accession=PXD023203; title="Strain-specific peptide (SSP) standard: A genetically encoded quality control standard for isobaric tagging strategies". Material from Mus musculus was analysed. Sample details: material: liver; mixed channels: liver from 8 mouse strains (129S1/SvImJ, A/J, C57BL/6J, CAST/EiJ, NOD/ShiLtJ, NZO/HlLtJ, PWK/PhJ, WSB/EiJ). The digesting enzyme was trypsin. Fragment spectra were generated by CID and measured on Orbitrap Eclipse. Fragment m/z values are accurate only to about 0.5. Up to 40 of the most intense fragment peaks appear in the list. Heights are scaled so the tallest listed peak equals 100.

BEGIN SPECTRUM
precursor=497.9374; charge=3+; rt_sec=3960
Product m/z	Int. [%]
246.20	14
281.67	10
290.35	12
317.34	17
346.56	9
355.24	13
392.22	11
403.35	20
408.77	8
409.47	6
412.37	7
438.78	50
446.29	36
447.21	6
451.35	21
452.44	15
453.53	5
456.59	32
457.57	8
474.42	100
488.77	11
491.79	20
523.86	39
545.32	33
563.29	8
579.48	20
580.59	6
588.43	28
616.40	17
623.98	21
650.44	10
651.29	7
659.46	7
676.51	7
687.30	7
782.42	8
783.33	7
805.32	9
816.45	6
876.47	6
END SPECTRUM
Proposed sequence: [+304.2071]-EEIEAAVEAAR (99%)
Elemental formula: C57[13C]7H107N15[15N]2O23 | Mass error: +0.2 ppm | Intensity explained: 68% | Cleavages seen: 8 of 10 | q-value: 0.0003 | Protein's organism: Mus musculus | Order not shown by the fragments: E1-E2, A10-R11
Labelled peaks: 474.42: b6++ | 438.78: b5++ | 523.86: b7++ | 446.29: y4 | 545.32: y5 | 588.43: b8++ | 623.98: b9++ | 403.35: b4++ | 579.48: b8-H2O++ | 317.34: y3 | 616.40: y6 | 246.20: y2 | 650.44: b10-H2O++ | 805.32: b4 | 563.29: b2 | 408.77: y8++ | 676.51: b3 | 687.30: y7 | 876.47: b5 | 816.45: y8 | 447.21: y4 iso1